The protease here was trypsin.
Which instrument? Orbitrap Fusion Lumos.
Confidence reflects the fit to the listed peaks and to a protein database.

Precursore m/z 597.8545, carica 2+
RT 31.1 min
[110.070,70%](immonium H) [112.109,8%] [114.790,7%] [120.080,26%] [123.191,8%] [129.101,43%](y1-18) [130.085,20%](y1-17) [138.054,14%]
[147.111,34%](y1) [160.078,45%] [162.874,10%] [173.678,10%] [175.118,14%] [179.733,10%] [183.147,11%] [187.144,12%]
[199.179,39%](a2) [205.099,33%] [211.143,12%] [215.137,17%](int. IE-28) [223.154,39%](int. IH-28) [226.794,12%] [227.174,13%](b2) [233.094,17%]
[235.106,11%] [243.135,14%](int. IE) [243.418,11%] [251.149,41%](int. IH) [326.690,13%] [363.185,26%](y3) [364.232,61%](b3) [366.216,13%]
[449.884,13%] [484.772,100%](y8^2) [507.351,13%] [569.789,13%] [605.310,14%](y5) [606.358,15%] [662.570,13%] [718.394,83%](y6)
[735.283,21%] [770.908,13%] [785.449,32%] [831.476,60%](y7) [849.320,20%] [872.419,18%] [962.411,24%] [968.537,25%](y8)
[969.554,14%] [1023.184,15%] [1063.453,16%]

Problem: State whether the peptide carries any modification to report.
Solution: No reportable modification.

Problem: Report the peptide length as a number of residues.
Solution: Residues: 10.

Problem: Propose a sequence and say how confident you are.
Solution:
1. LIHIIELSEK: 99%

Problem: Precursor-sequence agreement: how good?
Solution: From the calculated m/z, 597.8583, an error of -6.3 ppm follows.